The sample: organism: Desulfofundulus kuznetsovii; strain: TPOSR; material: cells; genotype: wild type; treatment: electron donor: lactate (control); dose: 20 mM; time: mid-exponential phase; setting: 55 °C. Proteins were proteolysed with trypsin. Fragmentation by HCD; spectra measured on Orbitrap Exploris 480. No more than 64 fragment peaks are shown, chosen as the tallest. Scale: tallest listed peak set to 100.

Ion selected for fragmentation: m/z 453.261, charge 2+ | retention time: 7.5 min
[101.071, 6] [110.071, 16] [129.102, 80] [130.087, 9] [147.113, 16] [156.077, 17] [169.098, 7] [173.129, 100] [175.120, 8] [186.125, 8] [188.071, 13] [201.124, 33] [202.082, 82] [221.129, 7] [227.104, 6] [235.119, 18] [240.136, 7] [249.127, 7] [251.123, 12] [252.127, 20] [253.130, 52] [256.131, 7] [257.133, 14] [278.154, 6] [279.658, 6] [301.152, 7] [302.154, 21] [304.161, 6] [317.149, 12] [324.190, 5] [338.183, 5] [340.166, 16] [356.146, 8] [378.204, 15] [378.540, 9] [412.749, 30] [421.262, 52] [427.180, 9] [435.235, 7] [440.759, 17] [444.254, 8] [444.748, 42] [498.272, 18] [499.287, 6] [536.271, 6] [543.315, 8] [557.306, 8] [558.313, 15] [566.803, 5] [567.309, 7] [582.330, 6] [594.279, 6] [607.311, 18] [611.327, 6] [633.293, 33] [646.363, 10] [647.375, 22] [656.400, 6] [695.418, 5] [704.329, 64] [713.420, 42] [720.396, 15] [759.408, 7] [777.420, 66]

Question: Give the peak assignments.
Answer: 147.113 y(1) +K | 536.271 y(4) +EM[Oxidation]L | 607.311 y(5) +A | 304.161 y(5)²⁺ | 720.396 y(6) +L | 777.420 y(7) +G | 186.125 b(2) +KG | 499.287 b(5) +LAE | 759.408 b(7) +M[Oxidation]L | 129.102 y(1)-H2O | 130.087 y(1)-NH3 | 543.315 y(5)-CH4SO | 656.400 y(6)-CH4SO | 713.420 y(7)-CH4SO | 169.098 b(2)-NH3 | 421.262 parent-CH4SO²⁺ | 444.254 parent-H2O²⁺ | 444.748 parent-NH3²⁺

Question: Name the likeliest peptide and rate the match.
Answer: KGLAEM[Oxidation]LK (99%)